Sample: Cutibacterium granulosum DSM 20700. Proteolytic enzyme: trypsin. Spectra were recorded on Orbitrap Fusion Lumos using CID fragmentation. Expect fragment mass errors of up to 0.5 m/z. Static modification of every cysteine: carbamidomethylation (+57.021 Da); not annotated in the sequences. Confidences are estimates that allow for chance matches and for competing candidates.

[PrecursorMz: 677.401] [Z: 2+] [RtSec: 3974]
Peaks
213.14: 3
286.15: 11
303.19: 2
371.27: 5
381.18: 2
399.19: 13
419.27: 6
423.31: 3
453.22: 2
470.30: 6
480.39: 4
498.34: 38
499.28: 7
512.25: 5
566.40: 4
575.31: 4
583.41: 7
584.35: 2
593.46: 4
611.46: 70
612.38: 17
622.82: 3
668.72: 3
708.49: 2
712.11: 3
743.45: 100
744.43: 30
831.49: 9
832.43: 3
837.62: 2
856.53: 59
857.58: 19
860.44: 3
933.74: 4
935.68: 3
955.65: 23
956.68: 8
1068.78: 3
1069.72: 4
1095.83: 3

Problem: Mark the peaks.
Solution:
- 286.15: b3
- 371.27: a4
- 381.18: b4-18
- 399.19: b4
- 419.27: y3
- 470.30: a5
- 480.39: b5-18
- 498.34: b5
- 499.28: b5 iso1
- 575.31: y5
- 583.41: a6
- 593.46: b6-18
- 611.46: b6
- 612.38: b6 iso1
- 708.49: b7
- 743.45: y7
- 744.43: y7 iso1
- 856.53: y8
- 857.58: y8 iso1
- 935.68: b10
- 955.65: y9
- 956.68: y9 iso1
- 1068.78: y10

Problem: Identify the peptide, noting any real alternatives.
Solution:
- GEVLVIPAGVLMR - very strong, 99%

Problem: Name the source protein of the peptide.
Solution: Xaa-Pro aminopeptidase (L860_08150, A0A9X5LT07), residues 70 to 82.

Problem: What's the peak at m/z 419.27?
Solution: The m/z 419.27 peak is y3, meaning the last 3 residues (LMR), charge 1+.

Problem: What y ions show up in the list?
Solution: y3, y5, y7, y8, y9 and y10.